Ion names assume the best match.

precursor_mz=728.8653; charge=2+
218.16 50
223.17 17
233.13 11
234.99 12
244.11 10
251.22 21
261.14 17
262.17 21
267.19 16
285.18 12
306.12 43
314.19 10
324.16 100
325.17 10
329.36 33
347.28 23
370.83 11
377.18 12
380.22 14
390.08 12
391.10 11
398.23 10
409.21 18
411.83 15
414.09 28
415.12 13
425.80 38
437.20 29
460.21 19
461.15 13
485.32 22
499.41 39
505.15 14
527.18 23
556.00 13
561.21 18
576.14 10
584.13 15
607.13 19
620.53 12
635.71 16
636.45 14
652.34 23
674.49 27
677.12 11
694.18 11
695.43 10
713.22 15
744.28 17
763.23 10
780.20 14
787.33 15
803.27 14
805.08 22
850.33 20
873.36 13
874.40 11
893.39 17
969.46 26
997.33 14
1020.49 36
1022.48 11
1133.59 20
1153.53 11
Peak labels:
218.16 → y2
347.28 → y3
460.21 → y4
744.28 → y6
873.36 → y7
1020.49 → y8
1133.59 → y9
324.16 → b3
437.20 → b4
584.13 → b5
713.22 → b6
850.33 → b7
425.80 → b7²⁺
499.41 → b8²⁺
306.12 → b3-H2O
409.21 → a4
969.46 → a8
Rank 1: GEHLFEHFIEAK, probability 99%
PTMs: none
Calculated monoisotopic mass: 1455.7147 Da
Backbone bonds with an ion: 8 of 11
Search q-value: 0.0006
Protein's organism: Bacillus subtilis
Precursor neutral mass: 1455.716 Da
Specificity: one end was not made by the enzyme

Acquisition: organism=Bacillus subtilis subsp. subtilis NCIB 3610 = ATCC 6051 = DSM 10. Sample conditions: strain: NCIB 3610; material: pellicle biofilm cells; time: 28 h. The digest was prepared with trypsin. These are HCD spectra. Low-resolution MS/MS; allow 0.5 m/z on fragment masses.